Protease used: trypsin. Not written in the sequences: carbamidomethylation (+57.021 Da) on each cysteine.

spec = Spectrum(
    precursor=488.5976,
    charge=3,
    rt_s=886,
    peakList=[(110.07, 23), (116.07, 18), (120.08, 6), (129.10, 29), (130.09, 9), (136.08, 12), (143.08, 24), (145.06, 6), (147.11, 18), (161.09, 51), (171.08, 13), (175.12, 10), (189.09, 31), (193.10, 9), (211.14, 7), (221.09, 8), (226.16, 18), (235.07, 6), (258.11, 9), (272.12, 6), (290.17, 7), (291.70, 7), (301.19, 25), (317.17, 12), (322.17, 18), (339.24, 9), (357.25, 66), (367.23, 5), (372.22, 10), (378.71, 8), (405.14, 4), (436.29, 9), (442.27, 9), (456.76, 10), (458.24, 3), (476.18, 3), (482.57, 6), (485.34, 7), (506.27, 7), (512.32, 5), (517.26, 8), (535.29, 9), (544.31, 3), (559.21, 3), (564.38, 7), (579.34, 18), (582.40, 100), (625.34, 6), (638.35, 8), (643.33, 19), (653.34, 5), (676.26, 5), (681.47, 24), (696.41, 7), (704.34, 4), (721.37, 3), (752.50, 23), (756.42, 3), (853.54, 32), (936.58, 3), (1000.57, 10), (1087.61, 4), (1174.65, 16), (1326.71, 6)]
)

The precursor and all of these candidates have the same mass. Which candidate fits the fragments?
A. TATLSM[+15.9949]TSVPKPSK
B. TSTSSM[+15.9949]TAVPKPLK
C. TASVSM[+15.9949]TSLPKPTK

Option B, TSTSSM[+15.9949]TAVPKPLK. b and y ions matched: 1 for A, 14 for B and 1 for C.

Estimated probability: 99%
Ions assigned: y_1-H2O = 129.10, y_1-NH3 = 130.09, y_1 = 147.11, a_2 = 161.09, b_2-H2O = 171.08, b_2 = 189.09, int PL = 211.14, int PK = 226.16, int SM[+15.9949] = 235.07, b_3-H2O = 272.12, y_5^2 = 291.70, y_3-H2O = 339.24, y_3 = 357.25, int PKPL = 436.29, y_4 = 485.34, y_10-CH4SO^2 = 512.32, y_10^2 = 544.31, y_5 = 582.40, y_12^2 = 638.35, y_6 = 681.47, y_7 = 752.50, y_8 = 853.54, y_9 = 1000.57, y_10 = 1087.61, y_11 = 1174.65
Likely co-fragmented peptide: EKKGEAVWYAPGK (3+, m/z 488.26): y_3 = 301.19, y_4 = 372.22, y_5 = 535.29, b_6 = 643.33, y_6 = 721.37